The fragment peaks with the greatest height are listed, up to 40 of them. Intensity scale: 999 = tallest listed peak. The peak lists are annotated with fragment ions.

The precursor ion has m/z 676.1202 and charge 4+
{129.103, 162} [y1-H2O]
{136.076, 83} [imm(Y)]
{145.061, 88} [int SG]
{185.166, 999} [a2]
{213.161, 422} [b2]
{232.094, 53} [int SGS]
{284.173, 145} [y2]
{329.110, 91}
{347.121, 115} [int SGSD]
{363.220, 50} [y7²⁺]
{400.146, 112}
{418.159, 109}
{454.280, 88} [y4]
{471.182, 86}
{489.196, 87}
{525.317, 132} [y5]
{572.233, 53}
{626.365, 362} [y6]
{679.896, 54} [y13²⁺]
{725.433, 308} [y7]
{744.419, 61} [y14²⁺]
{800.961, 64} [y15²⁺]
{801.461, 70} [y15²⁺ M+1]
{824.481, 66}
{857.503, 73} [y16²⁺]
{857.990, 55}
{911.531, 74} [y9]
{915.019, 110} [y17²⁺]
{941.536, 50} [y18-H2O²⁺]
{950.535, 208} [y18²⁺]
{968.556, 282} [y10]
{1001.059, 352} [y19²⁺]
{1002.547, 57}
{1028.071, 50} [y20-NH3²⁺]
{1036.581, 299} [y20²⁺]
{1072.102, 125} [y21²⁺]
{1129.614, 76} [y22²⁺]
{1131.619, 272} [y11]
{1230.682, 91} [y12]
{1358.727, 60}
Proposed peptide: IVSGSDAATADLLEKVYGSVVTAGIHK - 99%
Modified residues: none
Precursor mass error: +6.8 ppm
Matched intensity: 87%
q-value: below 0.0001
Taxon: Nitratidesulfovibrio vulgaris
Neutral mass: 2700.452 Da
Stretches of unproven order: I1-V2, S3-S5, S19-V20, G24-I25, H26-K27

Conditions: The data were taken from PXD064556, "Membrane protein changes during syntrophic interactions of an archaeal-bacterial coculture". Species listed for the study: Nitratidesulfovibrio vulgaris str. Hildenborough and Methanococcus maripaludis S2. Recorded for this sample: material: whole cells; medium: CCMA medium, anaerobic, 37 °C; time: stationary phase. Peptides were generated by digestion with trypsin. The mass spectrometer used was Orbitrap Exploris 480, with HCD as the fragmentation method.